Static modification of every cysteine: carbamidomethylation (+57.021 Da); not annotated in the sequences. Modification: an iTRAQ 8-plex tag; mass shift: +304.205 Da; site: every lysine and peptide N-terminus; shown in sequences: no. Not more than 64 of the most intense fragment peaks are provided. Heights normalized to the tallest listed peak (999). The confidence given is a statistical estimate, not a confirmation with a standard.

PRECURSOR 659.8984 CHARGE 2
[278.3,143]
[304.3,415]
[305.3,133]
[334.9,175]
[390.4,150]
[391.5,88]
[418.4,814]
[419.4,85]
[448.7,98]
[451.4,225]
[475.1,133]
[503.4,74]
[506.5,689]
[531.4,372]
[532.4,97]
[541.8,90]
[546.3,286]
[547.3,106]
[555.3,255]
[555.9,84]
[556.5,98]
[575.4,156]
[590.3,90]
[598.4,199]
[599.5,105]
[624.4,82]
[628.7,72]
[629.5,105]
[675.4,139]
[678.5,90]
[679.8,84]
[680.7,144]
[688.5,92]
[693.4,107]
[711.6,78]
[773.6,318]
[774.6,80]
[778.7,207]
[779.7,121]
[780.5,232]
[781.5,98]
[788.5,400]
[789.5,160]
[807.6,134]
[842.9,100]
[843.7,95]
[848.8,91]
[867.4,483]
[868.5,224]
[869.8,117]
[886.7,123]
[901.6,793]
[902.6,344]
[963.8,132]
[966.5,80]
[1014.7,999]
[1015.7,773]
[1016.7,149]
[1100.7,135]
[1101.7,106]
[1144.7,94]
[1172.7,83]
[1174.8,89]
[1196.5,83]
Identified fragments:
* 304.3 = y2 +ER
* 546.3 = y4 +LE
* 675.4 = y5 +E
* 788.5 = y6 +L
* 901.6 = y7 +L
* 451.4 = y7++
* 418.4 = b1 +L
* 531.4 = b2 +L
* 773.6 = b4 +LE
* 886.7 = b5 +L
* 1144.7 = b7 +EE
* 390.4 = a1
* 503.4 = a2
* 419.4 = b1 iso1
* 532.4 = b2 iso1
* 547.3 = y4 iso1
* 774.6 = b4 iso1
* 789.5 = y6 iso1
* 902.6 = y7 iso1
Proposed peptide: LLLELEER
Assignment confidence: 99%
Modifications: only the fixed ones | Calculated mass: 1317.7811 Da | Mass error: +0.9 ppm | Explained intensity: 39% | Cleavages seen: 7 of 7 | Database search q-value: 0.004 | Protein: Zinc finger protein 219 (Zfp219, A6KEF7) | Protein positions: 123-130 | Measured neutral mass: 1317.782 Da | Stretches of unproven order: none

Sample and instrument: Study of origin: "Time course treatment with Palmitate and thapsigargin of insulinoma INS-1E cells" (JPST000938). The origin of the sample is Rattus rattus. Sample conditions: material: INS-1E insulinoma cells; strain: INS-1E. Proteins were digested with trypsin. Instrument and fragmentation method: LTQ Orbitrap Velos, CID. Expect fragment mass errors of up to 0.5 m/z.